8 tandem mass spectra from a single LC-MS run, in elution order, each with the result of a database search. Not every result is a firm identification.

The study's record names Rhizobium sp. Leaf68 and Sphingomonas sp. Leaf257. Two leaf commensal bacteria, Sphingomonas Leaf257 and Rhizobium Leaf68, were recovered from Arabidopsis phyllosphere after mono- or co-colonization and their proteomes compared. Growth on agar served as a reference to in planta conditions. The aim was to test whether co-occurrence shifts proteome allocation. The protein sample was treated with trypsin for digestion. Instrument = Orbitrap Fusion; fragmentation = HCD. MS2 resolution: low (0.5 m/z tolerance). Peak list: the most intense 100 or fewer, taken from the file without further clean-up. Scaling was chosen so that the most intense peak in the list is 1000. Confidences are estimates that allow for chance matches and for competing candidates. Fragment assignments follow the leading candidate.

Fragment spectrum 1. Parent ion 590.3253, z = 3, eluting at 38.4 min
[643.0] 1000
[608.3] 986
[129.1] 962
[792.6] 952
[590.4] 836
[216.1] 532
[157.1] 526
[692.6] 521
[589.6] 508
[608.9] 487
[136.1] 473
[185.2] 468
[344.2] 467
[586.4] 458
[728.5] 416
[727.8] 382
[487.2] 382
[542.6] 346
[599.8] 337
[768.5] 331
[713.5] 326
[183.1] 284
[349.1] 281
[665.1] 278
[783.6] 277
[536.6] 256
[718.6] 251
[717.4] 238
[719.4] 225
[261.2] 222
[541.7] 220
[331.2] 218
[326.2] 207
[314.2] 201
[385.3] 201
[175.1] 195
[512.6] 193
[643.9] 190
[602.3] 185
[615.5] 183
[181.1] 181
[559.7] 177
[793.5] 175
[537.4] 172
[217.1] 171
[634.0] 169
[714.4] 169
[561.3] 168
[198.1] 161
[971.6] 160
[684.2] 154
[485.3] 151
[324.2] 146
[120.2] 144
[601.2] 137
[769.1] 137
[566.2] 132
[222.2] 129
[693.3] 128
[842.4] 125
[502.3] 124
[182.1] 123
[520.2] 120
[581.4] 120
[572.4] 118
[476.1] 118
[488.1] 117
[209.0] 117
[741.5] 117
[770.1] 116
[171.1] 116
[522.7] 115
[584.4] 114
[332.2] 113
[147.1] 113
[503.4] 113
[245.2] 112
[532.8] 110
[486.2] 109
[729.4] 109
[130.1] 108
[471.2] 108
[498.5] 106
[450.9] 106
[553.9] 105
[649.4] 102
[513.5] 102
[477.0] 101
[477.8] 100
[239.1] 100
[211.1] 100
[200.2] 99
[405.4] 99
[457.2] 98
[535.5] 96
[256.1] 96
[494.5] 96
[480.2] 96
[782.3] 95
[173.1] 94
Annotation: y(1) (175.1) | y(2) (331.2) | y(8) (971.6) | y(10)²⁺ (586.4) | y(11)²⁺ (643.0) | y(12)²⁺ (692.6) | y(13)²⁺ (727.8) | y(14)²⁺ (792.6) | b(2) (185.2) | b(3) (314.2) | b(4) (385.3) | a(2) or y(1)-H2O (157.1)
Peptide call: ALEAVIVTQKPDGDRR picked at isotope +1
Posterior probability: 0.55
Alternative assignments: ALEAVIVTQ(+0.98)KPDGDRR, 0.05

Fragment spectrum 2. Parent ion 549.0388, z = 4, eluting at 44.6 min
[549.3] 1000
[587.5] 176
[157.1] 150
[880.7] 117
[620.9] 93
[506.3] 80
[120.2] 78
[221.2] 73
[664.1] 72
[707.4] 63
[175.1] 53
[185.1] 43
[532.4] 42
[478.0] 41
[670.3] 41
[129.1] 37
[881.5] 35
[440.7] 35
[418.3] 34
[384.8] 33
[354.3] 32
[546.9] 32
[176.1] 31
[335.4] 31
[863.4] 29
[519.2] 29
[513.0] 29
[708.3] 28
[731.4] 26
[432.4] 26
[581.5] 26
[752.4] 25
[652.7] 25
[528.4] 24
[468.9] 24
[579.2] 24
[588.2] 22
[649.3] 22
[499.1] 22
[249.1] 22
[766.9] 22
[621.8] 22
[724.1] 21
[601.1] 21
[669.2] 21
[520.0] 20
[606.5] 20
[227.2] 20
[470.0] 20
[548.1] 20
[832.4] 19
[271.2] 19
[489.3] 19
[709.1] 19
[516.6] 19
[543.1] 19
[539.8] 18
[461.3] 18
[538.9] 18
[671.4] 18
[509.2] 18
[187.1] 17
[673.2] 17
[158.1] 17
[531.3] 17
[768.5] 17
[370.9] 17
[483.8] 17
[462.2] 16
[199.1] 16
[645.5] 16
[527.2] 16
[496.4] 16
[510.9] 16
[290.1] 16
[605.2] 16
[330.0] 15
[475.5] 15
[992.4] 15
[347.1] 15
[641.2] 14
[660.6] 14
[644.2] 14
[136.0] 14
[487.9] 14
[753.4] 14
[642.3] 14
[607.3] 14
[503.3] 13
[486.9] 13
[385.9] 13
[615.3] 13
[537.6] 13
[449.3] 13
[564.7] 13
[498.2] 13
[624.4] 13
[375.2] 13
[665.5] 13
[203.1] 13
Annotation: y(1) (175.1) | y(2) (290.1) | y(3) (418.3) | y(6) (707.4) | y(8) (863.4) | y(9) (992.4) | y(13)²⁺ (724.1) | y(16)²⁺ (880.7) | y(16)³⁺ (587.5) | y(17)³⁺ (620.9) | b(2) (185.1) | b(11)²⁺ (601.1) | b(12)²⁺ (665.5) | y(1)-H2O or a(2) (157.1) | imm(F) (120.2) | y(6) iso1 (708.3)
Peptide call: ALFTPTDRQAVEGVSTTKDR picked at isotope +1
Posterior probability: 0.98

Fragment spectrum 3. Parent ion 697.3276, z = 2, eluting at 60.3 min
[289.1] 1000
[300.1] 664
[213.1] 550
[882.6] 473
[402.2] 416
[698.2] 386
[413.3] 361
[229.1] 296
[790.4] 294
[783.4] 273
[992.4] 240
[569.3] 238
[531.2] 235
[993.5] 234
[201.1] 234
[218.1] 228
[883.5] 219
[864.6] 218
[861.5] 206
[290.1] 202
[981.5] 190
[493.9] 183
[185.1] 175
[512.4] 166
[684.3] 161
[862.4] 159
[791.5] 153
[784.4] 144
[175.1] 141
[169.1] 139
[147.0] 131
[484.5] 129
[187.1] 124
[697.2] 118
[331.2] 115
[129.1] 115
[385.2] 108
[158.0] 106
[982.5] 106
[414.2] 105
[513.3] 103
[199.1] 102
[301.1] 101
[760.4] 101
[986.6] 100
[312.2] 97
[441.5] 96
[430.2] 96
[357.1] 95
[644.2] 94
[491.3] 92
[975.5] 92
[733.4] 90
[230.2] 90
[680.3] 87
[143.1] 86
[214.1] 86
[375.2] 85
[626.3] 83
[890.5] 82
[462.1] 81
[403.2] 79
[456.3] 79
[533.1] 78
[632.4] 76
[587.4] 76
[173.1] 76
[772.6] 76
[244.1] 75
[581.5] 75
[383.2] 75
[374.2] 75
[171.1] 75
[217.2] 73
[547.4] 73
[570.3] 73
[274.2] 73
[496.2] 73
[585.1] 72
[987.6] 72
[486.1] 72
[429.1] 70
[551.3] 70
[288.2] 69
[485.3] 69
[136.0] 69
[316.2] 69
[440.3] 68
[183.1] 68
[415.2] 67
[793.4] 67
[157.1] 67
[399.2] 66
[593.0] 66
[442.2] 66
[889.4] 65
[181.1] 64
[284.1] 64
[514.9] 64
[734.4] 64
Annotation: y(1) (147.0) | y(2) (218.1) | y(3) (331.2) | y(4) (402.2) | y(5) (531.2) | y(7) (760.4) | y(8) (861.5) | y(9) (992.4) | b(2) (158.0) | b(3) (289.1) | b(5) (533.1) | y(1)-H2O (129.1) | y(2)-NH3 (201.1) | a(4) (374.2) | y(4) iso1 (403.2)
Peptide call: (+43.01)-GGMIMTNDEAIAK
Posterior probability: 0.85

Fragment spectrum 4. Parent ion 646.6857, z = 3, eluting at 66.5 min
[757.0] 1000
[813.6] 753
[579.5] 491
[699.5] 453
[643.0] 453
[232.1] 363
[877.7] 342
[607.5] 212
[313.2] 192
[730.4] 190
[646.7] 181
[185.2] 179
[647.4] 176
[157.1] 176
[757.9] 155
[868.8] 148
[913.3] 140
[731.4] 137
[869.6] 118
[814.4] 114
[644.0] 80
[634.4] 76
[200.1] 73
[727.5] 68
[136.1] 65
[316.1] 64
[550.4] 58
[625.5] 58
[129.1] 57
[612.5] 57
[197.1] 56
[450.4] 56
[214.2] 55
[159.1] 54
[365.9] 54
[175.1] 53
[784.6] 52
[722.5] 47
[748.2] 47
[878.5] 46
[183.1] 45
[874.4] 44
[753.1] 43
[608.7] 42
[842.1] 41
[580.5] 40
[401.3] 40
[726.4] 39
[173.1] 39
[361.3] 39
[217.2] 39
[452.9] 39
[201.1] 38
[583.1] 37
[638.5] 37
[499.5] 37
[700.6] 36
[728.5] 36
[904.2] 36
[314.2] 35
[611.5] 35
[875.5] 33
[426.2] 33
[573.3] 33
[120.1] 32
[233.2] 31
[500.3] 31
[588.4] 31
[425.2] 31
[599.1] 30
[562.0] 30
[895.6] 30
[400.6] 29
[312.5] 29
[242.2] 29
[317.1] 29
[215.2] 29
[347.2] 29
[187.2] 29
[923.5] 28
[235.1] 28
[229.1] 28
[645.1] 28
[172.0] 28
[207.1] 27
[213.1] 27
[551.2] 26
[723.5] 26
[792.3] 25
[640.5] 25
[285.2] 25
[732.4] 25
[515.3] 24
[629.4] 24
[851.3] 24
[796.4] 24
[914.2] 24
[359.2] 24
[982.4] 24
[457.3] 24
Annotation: y(1) (175.1) | y(2) (232.1) | y(3) (347.2) | y(5) (573.3) | y(11)²⁺ (607.5) | y(12)²⁺ (643.0) | y(13)²⁺ (699.5) | y(14)²⁺ (757.0) | y(15)²⁺ (813.6) | y(16)²⁺ (877.7) | y(17)²⁺ (913.3) | b(2) (185.2) | b(3) (313.2) | b(4) (426.2) | a(3) (285.2) | a(2) or y(1)-H2O (157.1) | y(16)-H2O²⁺ or y(16)-NH3²⁺ (868.8)
Peptide call: LAQIDLANTVVRAPEN(+0.98)GR
Posterior probability: 0.99

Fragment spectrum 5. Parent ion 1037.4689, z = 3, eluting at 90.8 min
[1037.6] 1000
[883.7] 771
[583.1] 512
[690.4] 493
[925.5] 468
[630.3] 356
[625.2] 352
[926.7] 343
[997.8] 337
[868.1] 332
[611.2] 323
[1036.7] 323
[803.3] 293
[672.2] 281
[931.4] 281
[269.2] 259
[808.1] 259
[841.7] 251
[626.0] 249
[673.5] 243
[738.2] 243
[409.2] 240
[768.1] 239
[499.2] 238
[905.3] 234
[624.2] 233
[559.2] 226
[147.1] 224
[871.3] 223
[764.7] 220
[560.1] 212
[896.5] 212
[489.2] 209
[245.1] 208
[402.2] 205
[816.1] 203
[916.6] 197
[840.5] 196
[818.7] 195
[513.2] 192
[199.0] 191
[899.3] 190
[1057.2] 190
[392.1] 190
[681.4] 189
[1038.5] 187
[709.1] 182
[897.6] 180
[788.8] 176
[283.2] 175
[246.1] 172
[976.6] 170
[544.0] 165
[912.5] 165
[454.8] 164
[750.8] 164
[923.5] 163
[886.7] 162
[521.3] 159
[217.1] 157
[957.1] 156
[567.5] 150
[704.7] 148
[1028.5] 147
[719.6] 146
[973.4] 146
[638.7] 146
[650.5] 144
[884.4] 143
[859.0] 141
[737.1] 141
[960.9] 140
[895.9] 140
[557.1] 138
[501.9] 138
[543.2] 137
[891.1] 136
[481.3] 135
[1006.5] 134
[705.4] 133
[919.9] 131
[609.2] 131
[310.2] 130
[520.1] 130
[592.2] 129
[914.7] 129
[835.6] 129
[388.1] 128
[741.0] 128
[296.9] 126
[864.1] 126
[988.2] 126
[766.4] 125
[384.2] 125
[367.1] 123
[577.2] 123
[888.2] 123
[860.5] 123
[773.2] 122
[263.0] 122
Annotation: y(1) (147.1) | y(3) (409.2) | y(4)²⁺ (269.2) | y(5) (624.2) | y(8) (925.5) | y(12)²⁺ (611.2) | y(18)²⁺ (895.9) | y(19)²⁺ (931.4) | b(2) (263.0) | b(3) (392.1) | b(4) (520.1) | b(5) (577.2) | b(6) (690.4) | b(19)²⁺ (973.4) | b(5)-H2O (559.2) | b(6)-H2O (672.2)
Peptide call: M(+15.99)DEQGLPQGFEAPNGDDAGPAAGMISQYVK picked at isotope +1
Posterior probability: 0.95

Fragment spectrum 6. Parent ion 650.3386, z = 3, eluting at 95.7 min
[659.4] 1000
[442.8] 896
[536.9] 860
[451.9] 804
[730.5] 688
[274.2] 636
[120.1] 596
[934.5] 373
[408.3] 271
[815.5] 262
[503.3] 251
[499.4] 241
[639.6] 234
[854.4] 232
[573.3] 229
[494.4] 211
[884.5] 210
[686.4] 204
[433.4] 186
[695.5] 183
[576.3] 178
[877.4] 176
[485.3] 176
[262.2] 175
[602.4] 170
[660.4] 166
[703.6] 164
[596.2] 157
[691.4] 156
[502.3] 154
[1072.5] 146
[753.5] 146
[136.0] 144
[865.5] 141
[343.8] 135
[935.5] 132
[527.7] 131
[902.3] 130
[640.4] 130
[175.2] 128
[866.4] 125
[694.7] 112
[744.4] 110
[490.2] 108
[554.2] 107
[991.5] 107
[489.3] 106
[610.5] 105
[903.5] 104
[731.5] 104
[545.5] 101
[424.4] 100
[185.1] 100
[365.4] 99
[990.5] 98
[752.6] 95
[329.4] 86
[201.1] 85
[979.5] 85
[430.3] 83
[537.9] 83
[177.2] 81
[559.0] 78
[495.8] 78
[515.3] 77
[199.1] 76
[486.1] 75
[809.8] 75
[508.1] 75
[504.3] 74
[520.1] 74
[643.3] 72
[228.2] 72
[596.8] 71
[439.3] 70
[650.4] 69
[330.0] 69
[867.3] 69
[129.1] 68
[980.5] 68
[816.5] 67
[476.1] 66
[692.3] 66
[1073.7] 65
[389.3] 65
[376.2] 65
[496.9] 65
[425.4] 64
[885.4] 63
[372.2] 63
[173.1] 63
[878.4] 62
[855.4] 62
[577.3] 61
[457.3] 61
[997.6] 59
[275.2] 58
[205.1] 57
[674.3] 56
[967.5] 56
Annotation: y(1) (175.2) | y(2) (274.2) | y(3) (389.3) | y(4) (503.3) | y(5) (602.4) | y(6) (659.4) | y(7) (730.5) | y(8) (877.4) | y(8)²⁺ (439.3) | y(9) (934.5) | b(2) (228.2) | b(4) (502.3) | b(5) (573.3) | b(6) (686.4) | b(6)²⁺ (343.8) | b(7) (815.5) | b(7)²⁺ (408.3) | b(8)²⁺ (451.9) | b(10) (1072.5) | b(10)²⁺ (536.9) | b(11)²⁺ (610.5) | b(13)²⁺ (674.3) | y(3)-NH3 (372.2) | b(8)-H2O (884.5) | b(9)-H2O (997.6) | b(9)-H2O²⁺ (499.4) | imm(F) (120.1) | y(4) iso1 (504.3) | y(6) iso1 (660.4) | y(7) iso1 (731.5) | b(7) iso1 (816.5) | y(8) iso1 (878.4) | b(8)-H2O iso1 (885.4) | y(9) iso1 (935.5) | b(10) iso1 (1073.7)
Peptide call: (+43.01)-AIHHALESLGFAGVNDVR
Posterior probability: 0.75

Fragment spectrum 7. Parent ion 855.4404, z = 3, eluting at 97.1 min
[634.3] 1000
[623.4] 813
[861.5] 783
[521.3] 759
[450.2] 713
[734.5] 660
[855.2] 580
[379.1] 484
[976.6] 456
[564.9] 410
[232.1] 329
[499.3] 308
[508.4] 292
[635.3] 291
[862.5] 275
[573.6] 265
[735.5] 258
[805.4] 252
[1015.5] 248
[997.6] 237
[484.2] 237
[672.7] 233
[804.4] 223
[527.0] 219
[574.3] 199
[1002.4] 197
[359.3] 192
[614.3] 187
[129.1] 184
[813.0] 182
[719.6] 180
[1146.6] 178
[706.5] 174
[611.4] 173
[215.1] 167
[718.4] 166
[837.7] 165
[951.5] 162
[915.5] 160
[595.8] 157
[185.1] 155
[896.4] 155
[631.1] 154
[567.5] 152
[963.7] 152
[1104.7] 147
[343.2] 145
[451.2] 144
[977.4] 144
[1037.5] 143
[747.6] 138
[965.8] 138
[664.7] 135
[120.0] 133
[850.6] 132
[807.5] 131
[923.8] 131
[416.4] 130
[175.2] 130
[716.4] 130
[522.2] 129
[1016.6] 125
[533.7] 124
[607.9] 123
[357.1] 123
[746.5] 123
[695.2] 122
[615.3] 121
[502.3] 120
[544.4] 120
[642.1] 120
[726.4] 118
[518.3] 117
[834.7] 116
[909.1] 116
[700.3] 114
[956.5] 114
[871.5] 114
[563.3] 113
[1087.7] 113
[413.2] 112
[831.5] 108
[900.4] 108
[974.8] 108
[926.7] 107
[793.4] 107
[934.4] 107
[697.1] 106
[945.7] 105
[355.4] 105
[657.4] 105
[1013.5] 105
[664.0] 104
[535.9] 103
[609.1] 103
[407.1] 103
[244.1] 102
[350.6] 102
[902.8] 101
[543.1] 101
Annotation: y(1) (175.2) | y(2) (232.1) | y(3) (379.1) | y(4) (450.2) | y(5) (521.3) | y(6) (634.3) | y(8) (804.4) | y(9) (861.5) | y(10) (976.6) | y(11) (1104.7) | y(18)²⁺ (915.5) | b(4) (484.2) | b(6) (734.5) | b(7) (831.5) | b(7)²⁺ (416.4) | b(9) (1015.5) | b(9)²⁺ (508.4) | b(10) (1146.6) | b(11)²⁺ (623.4) | b(17)²⁺ (909.1) | y(2)-NH3 (215.1) | b(6)-H2O (716.4) | imm(F) (120.0) | y(4) iso1 (451.2) | y(5) iso1 (522.2) | y(6) iso1 (635.3) | b(6) iso1 (735.5) | y(9) iso1 (862.5) | b(9) iso1 (1016.6)
Peptide call: IVDRYSPPSMVVDQDGGILAAFGR picked at isotope +1
Posterior probability: 0.99

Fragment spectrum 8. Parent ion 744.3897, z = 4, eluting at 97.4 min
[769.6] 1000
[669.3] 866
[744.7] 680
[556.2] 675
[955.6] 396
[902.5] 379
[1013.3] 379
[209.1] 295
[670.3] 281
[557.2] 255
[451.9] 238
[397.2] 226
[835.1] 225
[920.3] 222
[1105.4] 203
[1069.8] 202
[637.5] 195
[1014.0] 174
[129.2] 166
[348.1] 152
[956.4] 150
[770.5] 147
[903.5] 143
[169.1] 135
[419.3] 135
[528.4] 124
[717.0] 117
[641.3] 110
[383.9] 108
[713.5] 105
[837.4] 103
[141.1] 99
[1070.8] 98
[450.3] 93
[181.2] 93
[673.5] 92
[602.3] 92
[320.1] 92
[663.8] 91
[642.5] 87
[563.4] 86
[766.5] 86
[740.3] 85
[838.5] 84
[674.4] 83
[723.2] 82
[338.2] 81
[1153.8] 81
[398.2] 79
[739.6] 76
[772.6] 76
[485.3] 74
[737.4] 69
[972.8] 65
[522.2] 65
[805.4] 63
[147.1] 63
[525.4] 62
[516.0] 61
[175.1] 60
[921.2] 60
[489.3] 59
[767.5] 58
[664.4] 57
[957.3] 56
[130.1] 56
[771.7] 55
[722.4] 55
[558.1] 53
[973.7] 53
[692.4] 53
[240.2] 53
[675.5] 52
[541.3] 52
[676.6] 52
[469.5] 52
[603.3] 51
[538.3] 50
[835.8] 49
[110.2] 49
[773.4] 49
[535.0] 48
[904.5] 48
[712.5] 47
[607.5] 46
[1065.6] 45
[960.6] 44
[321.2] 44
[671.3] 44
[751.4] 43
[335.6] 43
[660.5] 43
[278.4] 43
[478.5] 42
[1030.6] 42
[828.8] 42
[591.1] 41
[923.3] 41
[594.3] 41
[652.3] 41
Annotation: y(1) (147.1) | y(4) (450.3) | y(6) (692.4) | y(7) (805.4) | y(8) (902.5) | y(8)²⁺ (451.9) | y(9) (1030.6) | y(12)²⁺ (717.0) | y(14)²⁺ (835.1) | y(16)²⁺ (920.3) | y(17)²⁺ (955.6) | y(17)³⁺ (637.5) | y(18)²⁺ (1013.3) | y(19)²⁺ (1069.8) | y(20)²⁺ (1105.4) | y(21)²⁺ (1153.8) | y(21)³⁺ (769.6) | b(2) (209.1) | b(3) (338.2) | b(4) (485.3) | b(5) (556.2) | b(6) (669.3) | b(7)²⁺ (383.9) | b(8) (837.4) | b(8)²⁺ (419.3) | b(10) (1065.6) | b(14)²⁺ (722.4) | y(1)-H2O (129.2) | b(3)-H2O (320.1) | b(5)-H2O (538.3) | a(2) (181.2) | a(6) (641.3) | b(14)-H2O²⁺ or y(19)³⁺ (713.5) | y(13)²⁺ or b(7) (766.5) | b(5) iso1 (557.2) | b(6) iso1 (670.3) | y(8) iso1 (903.5)
Peptide call: HAEFAIPALDAGIHVLC(+57.02)EKPLE(+14.02)VSSEK
Posterior probability: 0.40
Alternative assignments: HAEFAIPALDAGIHVLC(+57.02)EKPLEVSSE(+14.02)K, 0.40